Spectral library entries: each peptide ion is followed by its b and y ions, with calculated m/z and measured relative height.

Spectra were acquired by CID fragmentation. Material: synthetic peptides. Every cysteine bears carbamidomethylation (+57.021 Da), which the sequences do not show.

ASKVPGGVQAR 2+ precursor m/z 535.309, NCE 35
287.171 / 9 b3
342.693 / 1 y7^2
386.240 / 51 b4
392.227 / 2 y8^2
456.275 / 6 y9^2
499.791 / 2 y10^2
587.326 / 2 y6
684.379 / 100 y7
783.447 / 11 y8

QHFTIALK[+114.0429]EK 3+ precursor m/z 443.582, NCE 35
147.113 / 3 y1
257.624 / 1 b4^2
259.650 / 6 y3^2
266.125 / 9 b2
276.155 / 31 y2
314.166 / 3 b5^2
316.192 / 42 y4^2
349.685 / 19 b6^2
351.711 / 56 y5^2
406.227 / 15 b7^2
408.253 / 6 y6^2
413.193 / 1 b3
458.777 / 2 y7^2
514.241 / 8 b4
518.293 / 100 y3
527.296 / 17 b8^2
532.311 / 12 y8^2
591.817 / 11 b9^2
600.840 / 2 y9^2
627.325 / 14 b5
631.377 / 50 y4
698.362 / 13 b6
702.414 / 31 y5
811.446 / 5 b7

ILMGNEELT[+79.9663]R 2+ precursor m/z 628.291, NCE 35
227.175 / 47 b2
356.133 / 9 y2
358.216 / 17 b3
415.237 / 3 b4
421.176 / 6 y6^2
449.687 / 3 y7^2
469.217 / 11 y3
515.207 / 100 y8^2
529.280 / 17 b5
571.749 / 41 y9^2
598.260 / 33 y4
658.323 / 11 b6
727.302 / 11 y5
787.365 / 10 b7
841.345 / 9 y6
898.367 / 66 y7
900.450 / 16 b8
1029.407 / 94 y8
1081.464 / 3 b9

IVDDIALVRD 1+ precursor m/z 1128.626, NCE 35
443.214 / 2 b4
502.298 / 2 y4
556.298 / 4 b5
573.336 / 3 y5
627.335 / 8 b6
686.420 / 100 y6
740.419 / 5 b7
801.446 / 76 y7
839.487 / 3 b8
916.473 / 3 y8
995.588 / 39 b9
1015.542 / 3 y9

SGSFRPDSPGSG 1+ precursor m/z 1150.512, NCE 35
535.262 / 6 b5
616.257 / 2 y7
747.342 / 100 b7
834.374 / 11 b8
919.427 / 2 y9
988.448 / 1 b10
1006.459 / 2 y10
1075.480 / 3 b11

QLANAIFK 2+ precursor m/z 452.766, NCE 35
147.113 / 22 y1
242.150 / 17 b2
294.181 / 100 y2
296.676 / 17 y5^2
313.187 / 2 b3
332.195 / 17 y6^2
388.737 / 4 y7^2
407.265 / 44 y3
427.230 / 5 b4
478.302 / 63 y4
498.267 / 2 b5
592.345 / 40 y5
611.351 / 1 b6
663.382 / 66 y6
758.420 / 4 b7
776.466 / 5 y7

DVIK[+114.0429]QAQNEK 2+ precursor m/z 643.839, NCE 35
215.103 / 9 b2
276.155 / 4 y2
328.187 / 7 b3
390.198 / 23 y3
480.249 / 48 y7^2
518.257 / 18 y4
536.791 / 100 y8^2
570.325 / 20 b4
589.294 / 39 y5
698.383 / 10 b5
717.353 / 60 y6
769.420 / 10 b6
897.479 / 12 b7
959.490 / 37 y7
1011.522 / 5 b8
1072.575 / 7 y8
1140.564 / 7 b9

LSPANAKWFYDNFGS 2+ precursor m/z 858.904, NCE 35
310.140 / 1 y3
424.183 / 2 y4
483.256 / 2 b5
539.210 / 3 y5
554.293 / 3 b6
647.317 / 1 b11^2
682.388 / 4 b7
702.273 / 11 y6
704.338 / 4 b12^2
758.846 / 100 y13^2
777.872 / 25 b13^2
802.362 / 5 y14^2
806.383 / 6 b14^2
849.341 / 8 y7
868.468 / 4 b8
1015.536 / 17 b9
1035.421 / 9 y8
1163.516 / 7 y9
1178.599 / 11 b10
1234.553 / 3 y10
1293.626 / 6 b11
1348.596 / 4 y11
1407.669 / 4 b12
1516.686 / 2 y13

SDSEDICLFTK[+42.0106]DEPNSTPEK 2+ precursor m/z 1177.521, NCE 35
373.208 / 21 y3
474.256 / 5 y4
534.168 / 6 b5
561.288 / 5 y5
644.307 / 1 y11^2
647.252 / 12 b6
675.331 / 2 y6
772.384 / 71 y7
807.283 / 12 b7
854.398 / 2 y14^2
901.426 / 35 y8
910.940 / 5 y15^2
920.367 / 24 b8
940.896 / 1 b16^2
968.454 / 2 y16^2
1016.453 / 71 y9
1032.975 / 1 y17^2
1039.947 / 3 b18^2
1067.435 / 38 b9
1076.491 / 2 y18^2
1104.468 / 2 b19^2
1168.483 / 4 b10
1186.559 / 22 y10
1287.606 / 100 y11
1338.588 / 23 b11
1434.675 / 75 y12
1453.615 / 20 b12
1547.759 / 33 y13
1582.658 / 36 b13
1707.789 / 57 y14
1793.753 / 4 b15
1820.874 / 7 y15
1880.786 / 6 b16
1935.900 / 1 y16
1981.833 / 29 b17

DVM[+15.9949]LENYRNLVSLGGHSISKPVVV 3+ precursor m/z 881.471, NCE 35
362.138 / 8 b3
413.276 / 19 y4
414.763 / 6 y8^2
475.222 / 6 b4
483.293 / 6 y9^2
511.803 / 14 y10^2
540.314 / 6 y11^2
541.371 / 8 y5
576.261 / 14 b9^2
596.856 / 6 y12^2
604.265 / 6 b5
628.403 / 14 y6
632.803 / 39 b10^2
640.372 / 8 y13^2
682.337 / 14 b11^2
689.906 / 6 y14^2
718.308 / 6 b6
725.853 / 6 b12^2
741.487 / 14 y7
746.448 / 6 y15^2
782.395 / 8 b13^2
803.470 / 22 y16^2
810.906 / 14 b14^2
828.519 / 31 y8
839.417 / 6 b15^2
907.946 / 28 b16^2
951.462 / 33 b17^2
963.052 / 28 y18^2
965.578 / 8 y9
1008.004 / 67 b18^2
1020.073 / 19 y19^2
1022.599 / 8 y10
1037.472 / 6 b8
1051.520 / 53 b19^2
1079.621 / 22 y11
1084.595 / 17 y20^2
1115.568 / 100 b20^2
1141.137 / 11 y21^2
1151.515 / 11 b9
1164.094 / 17 b21^2
1192.705 / 6 y12
1213.628 / 28 b22^2
1214.655 / 22 y22^2
1263.163 / 8 b23^2
1264.599 / 14 b10
1279.737 / 14 y13
1363.667 / 19 b11
1450.699 / 6 b12
1563.784 / 8 b13
1620.805 / 6 b14
1677.827 / 6 b15

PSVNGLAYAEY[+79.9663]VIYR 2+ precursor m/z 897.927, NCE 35
338.182 / 10 y2
398.203 / 7 b4
451.266 / 12 y3
455.225 / 2 b5
497.226 / 1 y7^2
550.335 / 15 y4
568.309 / 6 b6
614.276 / 2 y9^2
639.346 / 10 b7
670.818 / 1 y10^2
699.329 / 3 y11^2
756.350 / 6 y12^2
793.364 / 18 y5
802.409 / 12 b8
805.884 / 7 y13^2
849.400 / 28 y14^2
873.446 / 11 b9
922.407 / 25 y6
993.444 / 81 y7
1002.489 / 5 b10
1156.507 / 100 y8
1227.545 / 94 y9
1245.519 / 5 b11
1340.629 / 9 y10
1344.587 / 7 b12
1397.650 / 25 y11
1457.671 / 9 b13
1511.693 / 12 y12
1610.761 / 2 y13
1620.734 / 3 b14

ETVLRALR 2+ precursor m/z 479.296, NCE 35
175.119 / 21 y1
288.203 / 5 y2
359.240 / 21 y3
364.250 / 5 y6^2
414.774 / 100 y7^2
599.351 / 5 b5
670.388 / 3 b6
783.472 / 37 b7

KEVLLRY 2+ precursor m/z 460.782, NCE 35
182.081 / 3 y1
258.145 / 5 b2
338.182 / 7 y2
357.213 / 7 b3
370.245 / 13 b6^2
451.266 / 16 y3
470.297 / 3 b4
564.350 / 33 y4
583.381 / 3 b5
663.419 / 79 y5
792.461 / 100 y6